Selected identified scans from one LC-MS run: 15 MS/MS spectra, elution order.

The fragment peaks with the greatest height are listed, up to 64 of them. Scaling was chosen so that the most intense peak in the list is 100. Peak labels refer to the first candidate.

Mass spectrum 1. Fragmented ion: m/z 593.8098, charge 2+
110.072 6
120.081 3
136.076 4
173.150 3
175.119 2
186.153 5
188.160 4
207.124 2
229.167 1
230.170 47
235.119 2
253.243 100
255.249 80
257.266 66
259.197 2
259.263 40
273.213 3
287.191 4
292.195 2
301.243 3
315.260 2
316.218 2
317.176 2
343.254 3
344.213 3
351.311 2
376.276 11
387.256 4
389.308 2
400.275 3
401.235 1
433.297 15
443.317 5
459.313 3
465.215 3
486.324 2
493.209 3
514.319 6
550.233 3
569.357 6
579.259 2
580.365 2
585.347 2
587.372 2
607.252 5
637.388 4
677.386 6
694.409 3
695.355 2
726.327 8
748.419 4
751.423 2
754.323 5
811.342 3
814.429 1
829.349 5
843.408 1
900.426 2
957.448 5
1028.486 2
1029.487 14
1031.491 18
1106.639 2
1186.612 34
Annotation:
376.276 → y1
433.297 → y2
580.365 → y3
637.388 → y4
694.409 → y5
843.408 → y6
900.426 → y7
287.191 → b1
344.213 → b2
493.209 → b3
550.233 → b4
607.252 → b5
754.323 → b6
811.342 → b7
677.386 → y5-NH3
259.197 → a1
316.218 → a2
465.215 → a3
579.259 → a5
726.327 → a6
1186.612 → precursor
120.081 → imm. F
230.170 → tag ion
ID: [+229.1629]-GGC[+45.9877]GGFGK[+229.1629]
Conf.: 0.90
Runners-up: none in contention

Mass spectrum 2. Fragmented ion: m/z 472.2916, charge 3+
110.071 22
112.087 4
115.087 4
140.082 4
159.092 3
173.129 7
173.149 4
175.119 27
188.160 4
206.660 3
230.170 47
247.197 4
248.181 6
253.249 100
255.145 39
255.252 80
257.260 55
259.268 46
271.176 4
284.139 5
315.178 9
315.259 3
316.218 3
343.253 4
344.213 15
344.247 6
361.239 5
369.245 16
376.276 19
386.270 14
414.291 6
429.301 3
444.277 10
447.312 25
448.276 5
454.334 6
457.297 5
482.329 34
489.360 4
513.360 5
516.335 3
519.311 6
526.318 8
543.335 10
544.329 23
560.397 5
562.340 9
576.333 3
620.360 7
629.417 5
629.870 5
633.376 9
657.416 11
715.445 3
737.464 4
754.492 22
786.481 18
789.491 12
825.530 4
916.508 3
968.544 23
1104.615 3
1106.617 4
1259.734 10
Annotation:
376.276 → y1
447.312 → y2
562.340 → y3
633.376 → y4
916.508 → y6
386.270 → b1
968.544 → b6
429.301 → y2-H2O
544.329 → y3-H2O
482.329 → b2-NH3
112.087 → imm. R-NH3
159.092 → imm. W
230.170 → tag ion
ID: [+229.1629]-RLPWADAK[+229.1629]
Conf.: 0.99
Runners-up: none in contention
Modified residues: a TMT 6/10/11-plex tag on the N-terminus and a TMT 6/10/11-plex tag on K8
Theoretical neutral mass: 1413.8498 Da

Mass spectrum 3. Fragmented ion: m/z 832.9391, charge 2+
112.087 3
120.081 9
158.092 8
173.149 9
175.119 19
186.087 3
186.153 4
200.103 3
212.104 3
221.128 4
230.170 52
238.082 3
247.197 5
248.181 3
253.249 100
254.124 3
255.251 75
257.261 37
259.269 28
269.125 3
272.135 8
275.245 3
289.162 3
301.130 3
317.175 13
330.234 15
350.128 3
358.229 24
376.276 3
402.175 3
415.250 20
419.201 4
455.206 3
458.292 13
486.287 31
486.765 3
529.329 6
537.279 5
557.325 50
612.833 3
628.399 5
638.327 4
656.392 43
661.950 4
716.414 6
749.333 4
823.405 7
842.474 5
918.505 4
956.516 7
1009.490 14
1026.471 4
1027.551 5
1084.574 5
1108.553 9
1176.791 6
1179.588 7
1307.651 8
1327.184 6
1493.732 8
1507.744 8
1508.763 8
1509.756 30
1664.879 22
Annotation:
175.119 → y1
289.162 → y2
537.279 → y4
638.327 → y5
823.405 → y8
1009.490 → y9
1108.553 → y10
1179.588 → y11
1307.651 → y13
358.229 → b1
415.250 → b2
486.287 → b3
557.325 → b4
656.392 → b5
842.474 → b6
956.516 → b8
1027.551 → b9
158.092 → y1-NH3
272.135 → y2-NH3
419.201 → y3-NH3
330.234 → a1
458.292 → a3
529.329 → a4
628.399 → a5
1664.879 → precursor
186.087 → internal GGA
200.103 → internal GAA
301.130 → internal WGG
112.087 → imm. R-NH3
120.081 → imm. F
230.170 → tag ion
ID: [+229.1629]-QGAAVWGGATTFNR
Conf.: 0.99
Runners-up: none in contention
Modified residues: a TMT 6/10/11-plex tag on the N-terminus
Theoretical neutral mass: 1663.8633 Da

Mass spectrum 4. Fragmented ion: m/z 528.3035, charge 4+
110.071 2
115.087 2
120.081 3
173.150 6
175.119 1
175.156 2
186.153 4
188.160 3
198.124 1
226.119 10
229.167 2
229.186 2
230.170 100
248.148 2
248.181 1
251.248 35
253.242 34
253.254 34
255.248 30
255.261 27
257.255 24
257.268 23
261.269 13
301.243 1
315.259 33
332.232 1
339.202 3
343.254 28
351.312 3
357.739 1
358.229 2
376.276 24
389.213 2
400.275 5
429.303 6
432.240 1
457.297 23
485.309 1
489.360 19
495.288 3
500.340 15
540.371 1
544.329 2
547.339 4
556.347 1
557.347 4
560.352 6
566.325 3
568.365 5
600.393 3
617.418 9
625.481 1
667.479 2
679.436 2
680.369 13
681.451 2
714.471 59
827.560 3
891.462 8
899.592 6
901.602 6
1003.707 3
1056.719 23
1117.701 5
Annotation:
376.276 → y1
547.339 → y3
358.229 → b1
495.288 → b2
248.148 → b2 2+
566.325 → b3
680.369 → b4
389.213 → b5 2+
891.462 → b6
110.071 → imm. H
230.170 → tag ion
ID: [+229.1629]-QHANPNMTITLIGNK[+229.1629]
Conf.: 0.90
Runners-up: none in contention
Modified residues: a TMT 6/10/11-plex tag on the N-terminus and a TMT 6/10/11-plex tag on K15
Theoretical neutral mass: 2109.1770 Da

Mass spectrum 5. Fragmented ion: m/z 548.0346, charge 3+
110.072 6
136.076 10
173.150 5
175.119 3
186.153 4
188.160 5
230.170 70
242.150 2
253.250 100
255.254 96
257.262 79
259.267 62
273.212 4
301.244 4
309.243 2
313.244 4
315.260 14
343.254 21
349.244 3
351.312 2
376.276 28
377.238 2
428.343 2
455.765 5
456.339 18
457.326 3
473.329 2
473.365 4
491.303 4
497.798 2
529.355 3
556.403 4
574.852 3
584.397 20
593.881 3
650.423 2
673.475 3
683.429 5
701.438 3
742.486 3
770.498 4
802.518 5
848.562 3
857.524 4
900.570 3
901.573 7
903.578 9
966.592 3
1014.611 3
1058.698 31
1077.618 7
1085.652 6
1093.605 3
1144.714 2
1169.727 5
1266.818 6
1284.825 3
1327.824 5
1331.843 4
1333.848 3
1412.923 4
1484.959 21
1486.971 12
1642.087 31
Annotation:
376.276 → y1
491.303 → y2
848.562 → y3
1058.698 → y5
593.881 → y6 2+
650.423 → y7 2+
343.254 → b1
456.339 → b2
584.397 → b3
1266.818 → b7
1169.727 → y6-NH3
315.260 → a1
428.343 → a2
556.403 → a3
1642.087 → precursor
683.429 → internal PIK[+229.1629]D
230.170 → tag ion
ID: [+229.1629]-LLQPIK[+229.1629]DK[+229.1629]
Conf.: 0.99
Runners-up: none in contention
Modified residues: a TMT 6/10/11-plex tag on the N-terminus, a TMT 6/10/11-plex tag on K6 and a TMT 6/10/11-plex tag on K8
Theoretical neutral mass: 1641.0798 Da

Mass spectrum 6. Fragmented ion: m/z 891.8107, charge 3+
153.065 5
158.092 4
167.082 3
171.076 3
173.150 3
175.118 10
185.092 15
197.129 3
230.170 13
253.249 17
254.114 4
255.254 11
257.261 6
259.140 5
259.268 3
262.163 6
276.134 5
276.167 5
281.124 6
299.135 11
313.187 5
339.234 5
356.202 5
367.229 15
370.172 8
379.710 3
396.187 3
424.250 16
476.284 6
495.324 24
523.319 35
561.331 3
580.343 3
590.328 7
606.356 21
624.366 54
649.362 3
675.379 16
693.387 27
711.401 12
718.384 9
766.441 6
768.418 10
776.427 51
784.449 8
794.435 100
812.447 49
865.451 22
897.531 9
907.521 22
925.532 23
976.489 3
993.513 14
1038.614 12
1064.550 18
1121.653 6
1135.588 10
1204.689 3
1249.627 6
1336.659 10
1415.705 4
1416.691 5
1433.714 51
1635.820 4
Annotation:
175.118 → y1
276.167 → y2
476.284 → y4
590.328 → y5
718.384 → y6
865.451 → y7
993.513 → y8
1064.550 → y9
1135.588 → y10
1249.627 → y11
1336.659 → y12
1433.714 → y13
1635.820 → y15
367.229 → b1
424.250 → b2
523.319 → b3
262.163 → b3 2+
624.366 → b4
711.401 → b5
356.202 → b5 2+
812.447 → b6
925.532 → b7
1038.614 → b8
158.092 → y1-NH3
259.140 → y2-NH3
976.489 → y8-NH3
1415.705 → y13-H2O
1416.691 → y13-NH3
606.356 → b4-H2O
693.387 → b5-H2O
794.435 → b6-H2O
907.521 → b7-H2O
1121.653 → b9-H2O
561.331 → b9-H2O 2+
339.234 → a1
495.324 → a3
784.449 → a6
897.531 → a7
167.082 → internal PS-H2O
185.092 → internal PS
276.134 → internal QF
281.124 → internal PSN-H2O
299.135 → internal PSN
370.172 → internal PSNA
230.170 → tag ion
ID: [+229.1629]-HGVTSTILTTPSNAAQFQNSITR
Conf.: 0.99
Runners-up: none in contention
Modified residues: a TMT 6/10/11-plex tag on the N-terminus
Theoretical neutral mass: 2672.4085 Da

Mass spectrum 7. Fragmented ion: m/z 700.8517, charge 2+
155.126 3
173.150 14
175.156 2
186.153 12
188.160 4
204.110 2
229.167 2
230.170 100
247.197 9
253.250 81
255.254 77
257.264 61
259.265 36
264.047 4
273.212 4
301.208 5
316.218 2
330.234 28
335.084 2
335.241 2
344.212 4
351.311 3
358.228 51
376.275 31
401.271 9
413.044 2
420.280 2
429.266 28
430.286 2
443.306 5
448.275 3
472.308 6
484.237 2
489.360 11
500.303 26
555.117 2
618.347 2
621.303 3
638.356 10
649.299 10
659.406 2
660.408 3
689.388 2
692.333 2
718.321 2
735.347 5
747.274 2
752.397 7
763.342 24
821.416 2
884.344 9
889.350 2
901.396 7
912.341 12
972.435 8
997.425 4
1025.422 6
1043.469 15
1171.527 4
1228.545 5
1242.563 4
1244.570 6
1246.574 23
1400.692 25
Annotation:
376.275 → y1
489.360 → y2
638.356 → y3
752.397 → y4
901.396 → y5
972.435 → y6
1043.469 → y7
358.228 → b1
429.266 → b2
500.303 → b3
649.299 → b4
763.342 → b5
912.341 → b6
1025.422 → b7
330.234 → a1
401.271 → a2
472.308 → a3
621.303 → a4
735.347 → a5
884.344 → a6
997.425 → a7
692.333 → precursor-NH3 2+
1400.692 → precursor
335.084 → internal AC[+45.9877]N
413.044 → internal C[+45.9877]NC[+45.9877]
230.170 → tag ion
ID: [+229.1629]-QAAC[+45.9877]NC[+45.9877]LK[+229.1629]
Conf.: 0.90
Runners-up: none in contention

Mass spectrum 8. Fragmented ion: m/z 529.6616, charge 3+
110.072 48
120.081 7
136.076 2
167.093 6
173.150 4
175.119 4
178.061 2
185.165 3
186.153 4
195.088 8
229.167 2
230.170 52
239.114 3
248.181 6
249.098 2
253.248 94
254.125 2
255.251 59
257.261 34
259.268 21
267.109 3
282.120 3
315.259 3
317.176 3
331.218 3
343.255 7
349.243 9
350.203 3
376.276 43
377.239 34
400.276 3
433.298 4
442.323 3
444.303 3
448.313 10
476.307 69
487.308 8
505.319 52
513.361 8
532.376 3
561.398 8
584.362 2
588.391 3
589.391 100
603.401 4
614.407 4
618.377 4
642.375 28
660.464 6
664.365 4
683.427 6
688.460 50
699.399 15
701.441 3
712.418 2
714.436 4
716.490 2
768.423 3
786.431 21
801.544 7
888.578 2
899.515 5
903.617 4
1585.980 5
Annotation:
376.276 → y1
505.319 → y2
642.375 → y3
699.399 → y4
350.203 → y4 2+
786.431 → y5
899.515 → y6
377.239 → b1
476.307 → b2
589.391 → b3
688.460 → b4
801.544 → b5
888.578 → b6
487.308 → y2-H2O
768.423 → y5-H2O
349.243 → a1
448.313 → a2
561.398 → a3
660.464 → a4
167.093 → internal GH-CO
195.088 → internal GH
239.114 → internal HE-CO
249.098 → internal HE-H2O
267.109 → internal HE
282.120 → internal SGH
110.072 → imm. H
120.081 → imm. F
230.170 → tag ion
ID: [+229.1629]-FVLVISGHEK[+229.1629]
Conf.: 0.99
Runners-up: none in contention
Modified residues: a TMT 6/10/11-plex tag on the N-terminus and a TMT 6/10/11-plex tag on K10
Theoretical neutral mass: 1585.9598 Da

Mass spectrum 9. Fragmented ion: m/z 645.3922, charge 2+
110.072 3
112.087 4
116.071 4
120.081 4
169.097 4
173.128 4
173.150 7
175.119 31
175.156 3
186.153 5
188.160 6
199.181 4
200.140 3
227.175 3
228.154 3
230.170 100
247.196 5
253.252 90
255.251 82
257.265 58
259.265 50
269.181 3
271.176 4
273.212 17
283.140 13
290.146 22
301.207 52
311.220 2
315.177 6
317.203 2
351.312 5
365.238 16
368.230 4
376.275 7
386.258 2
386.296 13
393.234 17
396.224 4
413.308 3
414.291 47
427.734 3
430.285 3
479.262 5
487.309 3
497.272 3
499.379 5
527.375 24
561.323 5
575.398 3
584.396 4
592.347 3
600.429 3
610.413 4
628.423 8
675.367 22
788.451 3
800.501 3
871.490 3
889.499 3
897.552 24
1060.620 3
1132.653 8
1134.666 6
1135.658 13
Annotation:
175.119 → y1
365.238 → y6 2+
800.501 → y7
897.552 → y8
393.234 → b1
561.323 → b3
675.367 → b4
788.451 → b5
889.499 → b6
271.176 → y2-NH3
871.490 → b6-H2O
112.087 → imm. R-NH3
230.170 → tag ion
ID: [+229.1629]-YPANITLLR
Conf.: 0.90
Runners-up: none in contention
Modified residues: a TMT 6/10/11-plex tag on the N-terminus
Theoretical neutral mass: 1288.7706 Da

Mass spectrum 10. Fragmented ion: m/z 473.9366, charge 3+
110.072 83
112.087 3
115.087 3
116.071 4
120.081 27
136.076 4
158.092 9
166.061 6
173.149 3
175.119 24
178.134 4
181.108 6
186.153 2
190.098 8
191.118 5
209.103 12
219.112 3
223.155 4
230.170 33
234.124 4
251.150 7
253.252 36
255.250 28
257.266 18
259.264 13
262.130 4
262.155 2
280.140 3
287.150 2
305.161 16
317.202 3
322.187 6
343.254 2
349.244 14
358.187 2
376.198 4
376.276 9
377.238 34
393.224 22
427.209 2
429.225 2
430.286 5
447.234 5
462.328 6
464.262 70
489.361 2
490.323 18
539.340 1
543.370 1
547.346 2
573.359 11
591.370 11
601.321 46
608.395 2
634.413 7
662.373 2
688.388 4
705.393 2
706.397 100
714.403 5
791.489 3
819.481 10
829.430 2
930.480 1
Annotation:
175.119 → y1
322.187 → y2
393.224 → y3
464.262 → y4
601.321 → y5
714.403 → y6
829.430 → y7
930.480 → y8
377.238 → b1
490.323 → b2
591.370 → b3
706.397 → b4
819.481 → b5
158.092 → y1-NH3
305.161 → y2-NH3
376.198 → y3-NH3
447.234 → y4-NH3
573.359 → b3-H2O
688.388 → b4-H2O
349.244 → a1
462.328 → a2
791.489 → a5
181.108 → internal HA-CO
191.118 → internal AF-CO
209.103 → internal HA
219.112 → internal AF
223.155 → internal LH-CO
251.150 → internal LH
280.140 → internal HAA
427.209 → internal HAAF
110.072 → imm. H
112.087 → imm. R-NH3
120.081 → imm. F
230.170 → tag ion
ID: [+229.1629]-FLTDLHAAFR
Conf.: 0.99
Runners-up: none in contention
Modified residues: a TMT 6/10/11-plex tag on the N-terminus
Theoretical neutral mass: 1418.7873 Da

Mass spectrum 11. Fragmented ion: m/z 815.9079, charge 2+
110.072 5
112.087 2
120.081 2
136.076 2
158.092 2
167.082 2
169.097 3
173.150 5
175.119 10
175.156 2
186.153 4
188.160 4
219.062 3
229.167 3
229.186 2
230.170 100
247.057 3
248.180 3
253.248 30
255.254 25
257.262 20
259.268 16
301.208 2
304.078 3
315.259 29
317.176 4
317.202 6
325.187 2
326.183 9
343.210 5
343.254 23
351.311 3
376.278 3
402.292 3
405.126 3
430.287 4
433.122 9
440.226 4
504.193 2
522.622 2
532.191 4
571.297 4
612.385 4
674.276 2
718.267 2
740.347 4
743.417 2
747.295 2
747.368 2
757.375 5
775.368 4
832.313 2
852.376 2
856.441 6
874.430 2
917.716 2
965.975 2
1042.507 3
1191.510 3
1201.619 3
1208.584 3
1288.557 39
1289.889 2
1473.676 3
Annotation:
175.119 → y1
343.210 → y3
571.297 → y6
757.375 → y7
856.441 → y8
1042.507 → y10
1191.510 → y11
1288.557 → y12
343.254 → b1
775.368 → b5
874.430 → b6
158.092 → y1-NH3
326.183 → y3-NH3
440.226 → y4-NH3
740.347 → y7-NH3
315.259 → a1
747.368 → a5
304.078 → internal PC[+45.9877]G
433.122 → internal PC[+45.9877]GE
532.191 → internal PC[+45.9877]GEV
718.267 → internal PC[+45.9877]GEVW
112.087 → imm. R-NH3
230.170 → tag ion
ID: [+229.1629]-IPC[+45.9877]GEVWGGNPAR
Conf.: 0.90
Runners-up: none in contention

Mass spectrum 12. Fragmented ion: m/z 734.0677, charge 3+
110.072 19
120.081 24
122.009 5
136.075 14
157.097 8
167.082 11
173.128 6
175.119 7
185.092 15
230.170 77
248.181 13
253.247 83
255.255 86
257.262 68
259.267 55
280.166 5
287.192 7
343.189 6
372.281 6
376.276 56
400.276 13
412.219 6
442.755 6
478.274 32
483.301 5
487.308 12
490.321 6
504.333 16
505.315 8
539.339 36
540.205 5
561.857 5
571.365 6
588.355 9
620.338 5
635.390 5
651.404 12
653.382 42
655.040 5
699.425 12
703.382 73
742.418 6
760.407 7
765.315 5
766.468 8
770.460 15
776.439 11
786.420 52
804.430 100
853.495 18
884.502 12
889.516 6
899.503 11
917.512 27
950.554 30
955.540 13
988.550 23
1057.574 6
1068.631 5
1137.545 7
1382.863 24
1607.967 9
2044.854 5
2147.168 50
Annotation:
376.276 → y1
539.339 → y2
653.382 → y3
766.468 → y4
853.495 → y5
950.554 → y6
287.192 → b1
400.276 → b2
487.308 → b3
588.355 → b4
703.382 → b5
804.430 → b6
917.512 → b7
988.550 → b8
1137.545 → b9
786.420 → b6-H2O
899.503 → b7-H2O
372.281 → a2
776.439 → a6
889.516 → a7
157.097 → internal PS-CO
167.082 → internal PS-H2O
185.092 → internal PS
412.219 → internal PSIN
136.075 → imm. Y
230.170 → tag ion
ID: [+229.1629]-GLSTDTIAC[+45.9877]LPSINYK[+229.1629]
Conf.: 0.90
Runners-up: none in contention

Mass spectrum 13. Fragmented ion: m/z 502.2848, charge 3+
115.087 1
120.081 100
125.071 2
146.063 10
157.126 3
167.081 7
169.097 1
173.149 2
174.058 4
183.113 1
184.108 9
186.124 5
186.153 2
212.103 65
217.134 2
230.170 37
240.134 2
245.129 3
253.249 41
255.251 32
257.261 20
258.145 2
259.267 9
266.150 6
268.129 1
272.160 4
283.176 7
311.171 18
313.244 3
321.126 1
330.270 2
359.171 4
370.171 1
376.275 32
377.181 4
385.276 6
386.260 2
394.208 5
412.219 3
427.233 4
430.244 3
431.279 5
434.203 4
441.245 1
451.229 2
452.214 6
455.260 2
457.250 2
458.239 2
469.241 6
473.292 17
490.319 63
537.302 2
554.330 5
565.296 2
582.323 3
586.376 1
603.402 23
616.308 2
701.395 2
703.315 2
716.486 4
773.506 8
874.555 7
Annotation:
376.275 → y1
490.319 → y2
603.402 → y3
716.486 → y4
773.506 → y5
874.555 → y6
174.058 → b1
321.126 → b2
473.292 → y2-NH3
586.376 → y3-NH3
146.063 → a1
184.108 → internal PN-CO
212.103 → internal PN
217.134 → internal FP-CO
240.134 → internal VTG-H2O
245.129 → internal FP
258.145 → internal VTG
272.160 → internal TGL
311.171 → internal PNV
359.171 → internal FPN
412.219 → internal PNVT
458.239 → internal FPNV
469.241 → internal PNVTG
582.323 → internal PNVTGL
120.081 → imm. F
230.170 → tag ion
ID: [+42.0106]-MFPNVTGLLNK[+229.1629]
Conf.: 0.99
Runners-up: none in contention
Modified residues: acetylation on the N-terminus and a TMT 6/10/11-plex tag on K11
Theoretical neutral mass: 1503.8322 Da

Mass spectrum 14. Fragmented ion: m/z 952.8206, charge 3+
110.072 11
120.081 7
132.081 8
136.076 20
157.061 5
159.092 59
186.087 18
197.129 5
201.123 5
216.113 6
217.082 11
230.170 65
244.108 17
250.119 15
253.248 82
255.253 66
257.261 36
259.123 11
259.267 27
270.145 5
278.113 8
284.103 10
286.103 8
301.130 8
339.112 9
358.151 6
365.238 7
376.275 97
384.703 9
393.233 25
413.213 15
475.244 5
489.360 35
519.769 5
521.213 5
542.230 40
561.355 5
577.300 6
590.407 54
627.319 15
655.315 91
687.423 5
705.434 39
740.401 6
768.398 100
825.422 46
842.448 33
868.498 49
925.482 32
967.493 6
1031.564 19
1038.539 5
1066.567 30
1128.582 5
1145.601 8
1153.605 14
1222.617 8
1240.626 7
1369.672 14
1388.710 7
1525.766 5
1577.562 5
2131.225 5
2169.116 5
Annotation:
376.275 → y1
489.360 → y2
590.407 → y3
705.434 → y4
868.498 → y5
1031.564 → y6
1145.601 → y7
1388.710 → y9
393.233 → b1
542.230 → b2
655.315 → b3
768.398 → b4
825.422 → b5
1066.567 → b7
1153.605 → b8
1240.626 → b9
1369.672 → b10
1525.766 → b12
687.423 → y4-H2O
1128.582 → y7-NH3
1222.617 → b9-H2O
365.238 → a1
627.319 → a3
740.401 → a4
186.087 → internal GQ
201.123 → internal LS
216.113 → internal GW-CO
217.082 → internal SE
244.108 → internal GW
250.119 → internal NY-CO
278.113 → internal NY
301.130 → internal WN
358.151 → internal GWN
521.213 → internal GWNY
136.076 → imm. Y
159.092 → imm. W
230.170 → tag ion
ID: [+229.1629]-YC[+45.9877]LLGQLSSEVGWNYYDTIK[+229.1629]
Conf.: 0.90
Runners-up: none in contention

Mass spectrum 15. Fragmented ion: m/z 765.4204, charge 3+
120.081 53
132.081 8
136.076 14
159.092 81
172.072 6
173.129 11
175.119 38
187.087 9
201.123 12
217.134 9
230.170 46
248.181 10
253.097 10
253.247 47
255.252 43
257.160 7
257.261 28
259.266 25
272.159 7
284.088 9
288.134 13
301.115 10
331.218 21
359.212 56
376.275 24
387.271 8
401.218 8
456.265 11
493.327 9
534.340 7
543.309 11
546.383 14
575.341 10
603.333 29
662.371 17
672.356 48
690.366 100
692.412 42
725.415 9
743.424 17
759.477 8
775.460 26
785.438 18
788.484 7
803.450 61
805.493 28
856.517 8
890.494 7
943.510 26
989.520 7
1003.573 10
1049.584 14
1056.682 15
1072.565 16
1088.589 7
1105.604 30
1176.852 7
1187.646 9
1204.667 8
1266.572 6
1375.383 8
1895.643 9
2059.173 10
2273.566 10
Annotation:
175.119 → y1
387.271 → y3
534.340 → y4
692.412 → y6
805.493 → y7
1105.604 → y10
1204.667 → y11
359.212 → b1
456.265 → b2
603.333 → b3
690.366 → b4
803.450 → b5
989.520 → b6
257.160 → y2-NH3
1187.646 → y11-NH3
672.356 → b4-H2O
785.438 → b5-H2O
1072.565 → b7-H2O
331.218 → a1
575.341 → a3
662.371 → a4
775.460 → a5
172.072 → internal GN
173.129 → internal SI-CO
201.123 → internal SI
272.159 → internal LGT
288.134 → internal WT
301.115 → internal GNE
401.218 → internal IWT
120.081 → imm. F
159.092 → imm. W
230.170 → tag ion
ID: [+229.1629]-EPFSIWTVGNELGTFIVR
Conf.: 0.99
Runners-up: none in contention
Modified residues: a TMT 6/10/11-plex tag on the N-terminus
Theoretical neutral mass: 2293.2310 Da

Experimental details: Derived from Lathyrus oleraceus subsp. oleraceus. Experimental condition: material: seed protein isolate. The digest was prepared with trypsin. Instrument of acquisition: Q Exactive.